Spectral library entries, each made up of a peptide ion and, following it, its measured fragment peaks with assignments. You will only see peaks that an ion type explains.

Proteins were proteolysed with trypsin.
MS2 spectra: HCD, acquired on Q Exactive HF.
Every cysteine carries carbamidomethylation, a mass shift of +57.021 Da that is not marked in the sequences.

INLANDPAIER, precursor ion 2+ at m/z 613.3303
112.087/3% Imm-R-NH3
157.134/5% LA-CO internal
169.098/4% PA internal
175.119/24% y1
185.129/6% LA internal
200.140/25% a2
211.108/12% b2-NH3
228.135/99% b2
299.170/7% NLA internal
304.163/6% y2
341.217/17% b3
411.227/3% PAIE internal
585.337/100% y5
700.361/9% y6
797.383/4% y7-NH3
814.407/27% y7
885.442/46% y8
998.526/28% y9
1112.564/10% y10
Estimated confidence: 99%